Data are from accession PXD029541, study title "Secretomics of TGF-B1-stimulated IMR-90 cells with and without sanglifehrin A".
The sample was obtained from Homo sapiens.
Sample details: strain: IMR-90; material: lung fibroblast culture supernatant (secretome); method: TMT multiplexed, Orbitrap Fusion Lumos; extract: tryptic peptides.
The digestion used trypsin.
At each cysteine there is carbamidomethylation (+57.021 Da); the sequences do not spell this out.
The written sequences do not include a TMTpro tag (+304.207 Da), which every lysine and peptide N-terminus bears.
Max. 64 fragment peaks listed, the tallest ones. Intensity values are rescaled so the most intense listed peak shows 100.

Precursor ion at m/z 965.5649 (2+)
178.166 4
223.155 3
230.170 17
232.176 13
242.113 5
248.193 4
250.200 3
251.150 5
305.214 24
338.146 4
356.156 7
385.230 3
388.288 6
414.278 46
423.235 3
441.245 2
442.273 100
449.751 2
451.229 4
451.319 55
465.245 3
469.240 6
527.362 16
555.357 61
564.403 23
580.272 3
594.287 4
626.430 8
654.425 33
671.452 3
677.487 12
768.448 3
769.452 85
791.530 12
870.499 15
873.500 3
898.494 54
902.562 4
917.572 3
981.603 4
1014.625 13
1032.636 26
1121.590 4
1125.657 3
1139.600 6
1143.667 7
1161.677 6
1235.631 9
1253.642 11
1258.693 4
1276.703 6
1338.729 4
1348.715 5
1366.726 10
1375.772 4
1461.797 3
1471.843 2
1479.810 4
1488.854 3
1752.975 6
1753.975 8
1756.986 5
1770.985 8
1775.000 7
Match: HLVDEP(+15.99)QNLIK - 75% / something unlisted - 25%
Measured neutral mass: 1929.115 Da
Peak labels: 451.319 = y1, 564.403 = y2, 677.487 = y3, 791.530 = y4, 1032.636 = y6, 1161.677 = y7, 1276.703 = y8, 1375.772 = y9, 1488.854 = y10, 442.273 = b1, 555.357 = b2, 654.425 = b3, 769.452 = b4, 898.494 = b5, 449.751 = b5 2+, 1139.600 = b7, 1253.642 = b8, 1366.726 = b9, 1479.810 = b10, 902.562 = y5-NH3, 1143.667 = y7-H2O, 1258.693 = y8-H2O, 1471.843 = y10-NH3, 1121.590 = b7-H2O, 1235.631 = b8-H2O, 1348.715 = b9-H2O, 1461.797 = b10-H2O, 414.278 = a1, 527.362 = a2, 626.430 = a3, 870.499 = a5, 1338.729 = a9, 242.113 = int(P(+15.99)Q), 356.156 = int(P(+15.99)QN), 469.240 = int(P(+15.99)QNL), 305.214 = intact tag